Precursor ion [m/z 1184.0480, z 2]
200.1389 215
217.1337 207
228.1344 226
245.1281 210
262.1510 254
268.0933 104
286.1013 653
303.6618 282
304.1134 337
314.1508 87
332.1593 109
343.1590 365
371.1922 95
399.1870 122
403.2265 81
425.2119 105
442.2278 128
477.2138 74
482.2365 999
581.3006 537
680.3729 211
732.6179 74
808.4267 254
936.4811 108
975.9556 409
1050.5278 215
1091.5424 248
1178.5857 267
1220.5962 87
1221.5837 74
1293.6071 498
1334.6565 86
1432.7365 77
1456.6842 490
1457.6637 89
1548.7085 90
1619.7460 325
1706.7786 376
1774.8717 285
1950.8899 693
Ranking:
1. ESSIPFSYYDQNQQVVGYSR (0.99)
Modifications: none; Formula: C105H151N27O36; Calculated monoisotopic mass: 2366.0815 Da; Mass error: -0.0 ppm; Matched intensity: 76%; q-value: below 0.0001
Marked peaks:
200.14,internal QV-CO
228.13,internal QV
245.13,y2-NH3
262.15,y2
286.10,b3-H2O
304.11,b3
314.15,internal PFS-H2O
332.16,internal PFS
399.19,b4-H2O
425.21,y3
482.24,y4
581.30,y5
680.37,y6
808.43,y7
936.48,y8
975.96,y16 2+
1050.53,y9
1178.59,y10
1293.61,y11
1456.68,y12
1619.75,y13
1706.78,y14
1950.89,y16

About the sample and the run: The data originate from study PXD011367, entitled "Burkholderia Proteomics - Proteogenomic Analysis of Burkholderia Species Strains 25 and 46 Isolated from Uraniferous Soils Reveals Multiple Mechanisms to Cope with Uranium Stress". The material is from Burkholderia sp. H5.7(2011). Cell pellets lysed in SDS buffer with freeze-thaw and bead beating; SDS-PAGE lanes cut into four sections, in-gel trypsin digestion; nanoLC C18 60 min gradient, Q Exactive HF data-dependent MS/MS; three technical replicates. Sample details: strain: SRS-46; genome: SAMN08567954; material: cells; treatment: uranyl nitrate; dose: 1000 µM uranium; time: 1 day; medium: 4 M medium with 0.04% yeast extract. The peptides come from proteins digested with trypsin.